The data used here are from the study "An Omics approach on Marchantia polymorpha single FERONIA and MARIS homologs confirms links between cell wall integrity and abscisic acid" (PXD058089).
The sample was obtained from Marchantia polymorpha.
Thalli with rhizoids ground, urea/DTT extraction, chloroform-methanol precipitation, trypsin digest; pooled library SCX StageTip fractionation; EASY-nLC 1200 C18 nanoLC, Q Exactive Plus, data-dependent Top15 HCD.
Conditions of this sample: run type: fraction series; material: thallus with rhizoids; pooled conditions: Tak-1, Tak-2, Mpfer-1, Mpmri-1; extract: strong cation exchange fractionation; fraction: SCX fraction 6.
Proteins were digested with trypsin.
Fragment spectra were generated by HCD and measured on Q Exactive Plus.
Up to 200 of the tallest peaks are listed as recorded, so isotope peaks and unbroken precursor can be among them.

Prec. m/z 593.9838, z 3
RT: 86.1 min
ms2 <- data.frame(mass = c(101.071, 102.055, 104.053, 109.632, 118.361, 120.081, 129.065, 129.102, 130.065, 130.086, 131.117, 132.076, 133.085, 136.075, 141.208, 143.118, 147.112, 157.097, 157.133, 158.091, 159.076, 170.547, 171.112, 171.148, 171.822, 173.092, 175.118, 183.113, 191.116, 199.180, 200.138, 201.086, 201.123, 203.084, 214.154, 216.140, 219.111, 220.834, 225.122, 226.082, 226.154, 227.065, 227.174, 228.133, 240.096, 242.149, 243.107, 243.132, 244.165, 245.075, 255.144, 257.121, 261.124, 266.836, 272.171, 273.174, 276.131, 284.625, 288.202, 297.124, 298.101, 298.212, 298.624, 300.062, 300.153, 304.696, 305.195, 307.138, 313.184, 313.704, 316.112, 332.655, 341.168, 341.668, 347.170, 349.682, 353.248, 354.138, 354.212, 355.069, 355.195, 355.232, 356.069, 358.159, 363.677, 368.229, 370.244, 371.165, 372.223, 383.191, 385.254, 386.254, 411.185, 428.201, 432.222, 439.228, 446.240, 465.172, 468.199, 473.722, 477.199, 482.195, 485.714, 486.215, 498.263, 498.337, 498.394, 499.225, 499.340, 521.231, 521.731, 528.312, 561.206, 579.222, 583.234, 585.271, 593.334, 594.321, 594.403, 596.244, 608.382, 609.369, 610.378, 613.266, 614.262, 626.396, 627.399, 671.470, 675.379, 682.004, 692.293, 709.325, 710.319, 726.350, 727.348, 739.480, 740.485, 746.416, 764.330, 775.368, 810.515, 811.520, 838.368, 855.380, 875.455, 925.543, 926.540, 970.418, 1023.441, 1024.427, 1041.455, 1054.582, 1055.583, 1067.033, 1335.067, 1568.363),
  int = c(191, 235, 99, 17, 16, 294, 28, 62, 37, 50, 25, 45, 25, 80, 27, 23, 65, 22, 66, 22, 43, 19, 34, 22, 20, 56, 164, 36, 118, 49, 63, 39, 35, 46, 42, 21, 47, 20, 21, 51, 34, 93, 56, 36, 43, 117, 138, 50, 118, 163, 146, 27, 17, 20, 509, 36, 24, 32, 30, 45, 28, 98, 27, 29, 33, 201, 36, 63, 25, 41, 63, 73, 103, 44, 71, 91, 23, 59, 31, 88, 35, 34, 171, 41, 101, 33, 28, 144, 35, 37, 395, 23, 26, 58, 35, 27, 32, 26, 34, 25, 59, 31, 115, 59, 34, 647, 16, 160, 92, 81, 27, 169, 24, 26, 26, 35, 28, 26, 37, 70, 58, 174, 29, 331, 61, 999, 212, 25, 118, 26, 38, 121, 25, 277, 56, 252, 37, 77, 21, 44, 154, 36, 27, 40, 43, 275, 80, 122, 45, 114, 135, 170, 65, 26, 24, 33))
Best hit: NQQQNIEDAIQLLPR [firm, 99%]
Modified residues: none | Molecular formula: C75H126N24O26 | Theoretical neutral mass: 1778.9275 Da | Share of listed intensity explained: 61% | Bonds covered: 13 of 14 | Protein's organism: Marchantia polymorpha
Matched peaks:
ion	m/z
imm(Q)	101.071
imm(E)	102.055
y_1-17	158.091
y_1	175.118
internal LL-28	199.180
internal NI-28	200.138
internal IQ-28	214.154
internal IE-18	225.122
b_2-17	226.082
internal ED-18	227.065
internal LL	227.174
internal NI	228.133
internal IQ	242.149
b_2	243.107
internal IE	243.132
internal ED	245.075
y_2-17	255.144
y_2	272.171
y_2 isotope	273.174
internal EDA-18	298.101
internal DAI	300.153
internal AIQ	313.184
y_5^2+	313.704
internal EDA	316.112
b_3-17	354.138
internal IQL	355.232
internal IED	358.159
y_3-17	368.229
y_6^2+	370.244
b_3	371.165
y_3	385.254
y_3 isotope	386.254
b_4-17	482.195
y_4	498.337
b_4	499.225
y_4 isotope	499.340
a_5	585.271
b_5-17	596.244
y_5-17	609.369
b_5	613.266
y_5	626.396
y_5 isotope	627.399
b_6-17	709.325
b_6	726.350
b_6 isotope	727.348
y_6	739.480
y_6 isotope	740.485
y_7	810.515
y_7 isotope	811.520
b_7-17	838.368
y_8	925.543
y_8 isotope	926.540
b_8	970.418
b_9-18	1023.441
b_9-17	1024.427
b_9	1041.455
y_9	1054.582
y_9 isotope	1055.583